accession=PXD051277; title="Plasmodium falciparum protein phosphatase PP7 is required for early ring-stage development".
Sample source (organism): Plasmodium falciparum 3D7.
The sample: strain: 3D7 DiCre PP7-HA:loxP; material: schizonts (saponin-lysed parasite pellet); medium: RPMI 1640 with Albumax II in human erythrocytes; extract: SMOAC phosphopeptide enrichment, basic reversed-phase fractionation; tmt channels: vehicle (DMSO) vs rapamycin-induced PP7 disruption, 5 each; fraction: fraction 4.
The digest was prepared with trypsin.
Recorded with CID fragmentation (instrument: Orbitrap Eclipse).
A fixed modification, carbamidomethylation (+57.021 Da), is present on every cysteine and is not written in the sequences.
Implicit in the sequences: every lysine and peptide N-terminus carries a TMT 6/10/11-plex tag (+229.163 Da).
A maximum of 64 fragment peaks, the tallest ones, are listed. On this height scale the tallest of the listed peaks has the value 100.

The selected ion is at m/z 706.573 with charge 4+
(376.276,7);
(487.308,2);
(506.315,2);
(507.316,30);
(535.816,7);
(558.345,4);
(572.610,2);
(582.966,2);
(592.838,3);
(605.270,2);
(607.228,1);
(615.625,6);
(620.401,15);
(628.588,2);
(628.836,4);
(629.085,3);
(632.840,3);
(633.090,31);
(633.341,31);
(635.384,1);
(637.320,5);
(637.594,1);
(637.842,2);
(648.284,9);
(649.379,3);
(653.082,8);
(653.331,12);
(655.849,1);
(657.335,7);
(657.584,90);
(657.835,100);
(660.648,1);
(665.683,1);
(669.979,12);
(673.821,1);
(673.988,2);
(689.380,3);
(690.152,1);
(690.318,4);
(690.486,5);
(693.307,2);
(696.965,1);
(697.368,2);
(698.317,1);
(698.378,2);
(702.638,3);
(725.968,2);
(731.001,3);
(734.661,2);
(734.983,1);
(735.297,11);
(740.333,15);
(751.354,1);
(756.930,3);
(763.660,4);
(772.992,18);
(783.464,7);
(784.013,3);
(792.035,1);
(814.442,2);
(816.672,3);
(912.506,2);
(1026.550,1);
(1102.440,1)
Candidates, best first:
1. GSIAS[Phospho]S[Phospho]S[Phospho]HDKENEYIMK, probability 98%
Elemental formula: C103[13C]12H189N25[15N]3O45P3S; Theoretical neutral mass: 2822.2609 Da; Protein match: CCAAT-box DNA binding protein subunit B (PF3D7_0618000, C6KT20); Location: 294-310; Species: Plasmodium falciparum; Order not shown by the fragments: G1-I3, S5-H8, K10-E11
Fragment matches:
y2 507.316
b15 3+ 772.992
y3 620.401
b14 3+ 735.297
y1 376.276
y4 783.464
b4 558.345
y8 2+ 756.930
b16 3+ 816.672
y9 2+ 814.442
y5 912.506
b3 487.308
y6 1026.550
b14 2+ 1102.440
b9-H3PO4 2+ 607.228